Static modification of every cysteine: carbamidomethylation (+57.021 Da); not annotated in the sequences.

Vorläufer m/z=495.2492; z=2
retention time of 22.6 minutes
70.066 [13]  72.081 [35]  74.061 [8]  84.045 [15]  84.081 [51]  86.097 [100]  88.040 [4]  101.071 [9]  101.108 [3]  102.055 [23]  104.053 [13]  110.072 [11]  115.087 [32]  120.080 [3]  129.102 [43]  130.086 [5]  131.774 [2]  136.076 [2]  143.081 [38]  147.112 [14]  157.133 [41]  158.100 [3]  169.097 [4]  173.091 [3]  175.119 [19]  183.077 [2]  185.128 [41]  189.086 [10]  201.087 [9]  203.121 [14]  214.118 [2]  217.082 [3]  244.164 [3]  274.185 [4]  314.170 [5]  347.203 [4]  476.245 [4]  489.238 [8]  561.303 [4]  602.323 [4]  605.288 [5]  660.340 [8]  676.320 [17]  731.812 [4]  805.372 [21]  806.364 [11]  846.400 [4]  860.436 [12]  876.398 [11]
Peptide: LAEAEETAR (confidence 99%)
Modifications: none
Theoretical neutral mass: 988.4825 Da
Precursor mass error: +1.3 ppm
Share of listed intensity explained: 44%
Cleavages seen: 7 of 8
Organism: Homo sapiens
Precursor neutral mass: 988.484 Da
Explained peaks:
74.06  immonium T
84.05  immonium E-H2O
86.10  immonium L/I
102.06  immonium E
157.13  a2
175.12  y1
185.13  b2
314.17  b3
347.20  y3
476.25  y4
605.29  y5
676.32  y6
805.37  y7
876.40  y8

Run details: Taxon: Homo sapiens. Proteins were subjected to digestion with trypsin. Setup: Q Exactive Plus, HCD.